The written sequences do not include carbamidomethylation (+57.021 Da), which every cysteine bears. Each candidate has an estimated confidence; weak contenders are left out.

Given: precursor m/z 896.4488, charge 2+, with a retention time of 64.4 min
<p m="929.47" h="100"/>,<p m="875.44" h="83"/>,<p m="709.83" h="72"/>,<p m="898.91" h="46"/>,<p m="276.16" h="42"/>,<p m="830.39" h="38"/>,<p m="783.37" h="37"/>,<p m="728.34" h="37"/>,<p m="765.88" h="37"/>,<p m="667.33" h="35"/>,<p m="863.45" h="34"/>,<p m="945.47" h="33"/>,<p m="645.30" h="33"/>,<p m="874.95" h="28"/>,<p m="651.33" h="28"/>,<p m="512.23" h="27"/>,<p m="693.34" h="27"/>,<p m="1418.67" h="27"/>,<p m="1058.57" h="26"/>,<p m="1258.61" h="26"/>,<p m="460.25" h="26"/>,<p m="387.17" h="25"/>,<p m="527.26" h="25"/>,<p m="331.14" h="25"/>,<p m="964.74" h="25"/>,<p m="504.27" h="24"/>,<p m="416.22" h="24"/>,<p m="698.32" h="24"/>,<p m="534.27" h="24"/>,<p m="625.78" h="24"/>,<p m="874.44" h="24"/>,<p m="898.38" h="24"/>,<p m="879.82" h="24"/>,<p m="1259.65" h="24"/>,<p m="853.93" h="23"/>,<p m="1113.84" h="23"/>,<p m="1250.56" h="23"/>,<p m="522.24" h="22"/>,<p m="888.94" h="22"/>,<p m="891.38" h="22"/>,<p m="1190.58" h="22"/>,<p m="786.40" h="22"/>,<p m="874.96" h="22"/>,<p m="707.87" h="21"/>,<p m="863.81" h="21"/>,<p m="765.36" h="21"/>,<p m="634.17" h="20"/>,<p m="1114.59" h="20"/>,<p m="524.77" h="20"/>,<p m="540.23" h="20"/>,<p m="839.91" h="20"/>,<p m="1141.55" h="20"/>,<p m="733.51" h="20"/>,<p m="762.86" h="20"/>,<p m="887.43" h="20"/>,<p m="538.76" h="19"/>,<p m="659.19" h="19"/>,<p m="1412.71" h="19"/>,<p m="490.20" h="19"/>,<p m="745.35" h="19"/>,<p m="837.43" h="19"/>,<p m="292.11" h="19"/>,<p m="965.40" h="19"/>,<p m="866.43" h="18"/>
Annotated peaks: y7 at 929.47, y11++ at 709.83, y2 at 276.16, y6 at 830.39, y12++ at 783.37, y5 at 667.33, b7 at 863.45, b8-NH3 at 945.47, b11-H2O++ at 693.34, y11 at 1418.67, y10 at 1258.61, y4 at 504.27, b4 at 534.27, int LFCT at 522.24, y13++ at 839.91
Peptide matches:
#1 LLFCTGK(+43.01)VYYDLTR (confidence 0.80)
#2 anything else (confidence 0.20)
Neutral mass: 1790.883 Da

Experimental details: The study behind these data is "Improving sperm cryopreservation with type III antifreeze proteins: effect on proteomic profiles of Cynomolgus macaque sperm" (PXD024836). Sample details: organism: Macaca fascicularis; material: sperm. Enzyme used for proteolysis: trypsin. What were the spectra measured on? timsTOF Pro.